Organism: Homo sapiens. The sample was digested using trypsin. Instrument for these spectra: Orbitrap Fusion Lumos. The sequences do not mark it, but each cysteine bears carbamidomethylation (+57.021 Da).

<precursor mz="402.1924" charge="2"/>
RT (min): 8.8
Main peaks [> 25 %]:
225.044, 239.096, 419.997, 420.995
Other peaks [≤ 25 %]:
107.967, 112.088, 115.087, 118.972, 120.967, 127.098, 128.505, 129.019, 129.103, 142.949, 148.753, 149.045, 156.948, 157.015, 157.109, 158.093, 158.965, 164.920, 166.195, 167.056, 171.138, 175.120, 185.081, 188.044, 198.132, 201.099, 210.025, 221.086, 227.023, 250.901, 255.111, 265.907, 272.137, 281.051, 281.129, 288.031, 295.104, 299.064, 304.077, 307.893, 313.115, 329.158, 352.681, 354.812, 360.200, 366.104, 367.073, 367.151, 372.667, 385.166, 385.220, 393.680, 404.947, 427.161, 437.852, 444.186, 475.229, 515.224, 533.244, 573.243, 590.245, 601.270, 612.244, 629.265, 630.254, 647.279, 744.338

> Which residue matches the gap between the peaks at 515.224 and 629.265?
The residue mass of asparagine (N) is 114.043, which matches the gap of 114.041.

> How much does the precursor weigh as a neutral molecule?
802.370 Da [(m/z − 1.00728) × 2].

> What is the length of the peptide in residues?
Residue count: 7.

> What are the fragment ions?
{"175.120": "y(1)", "360.200": "y(3)", "475.229": "y(4)", "647.279": "y(6)", "329.158": "b(3)", "444.186": "b(4)", "515.224": "b(5)", "629.265": "b(6)", "157.109": "y(1)-H2O", "158.093": "y(1)-NH3", "272.137": "y(2)-NH3", "630.254": "y(6)-NH3", "427.161": "b(4)-NH3", "612.244": "b(6)-NH3", "601.270": "a(6)", "393.680": "precursor-NH3^2", "112.088": "R-NH3 immonium"}

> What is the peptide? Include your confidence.
1) RGDDANR (confidence 99%)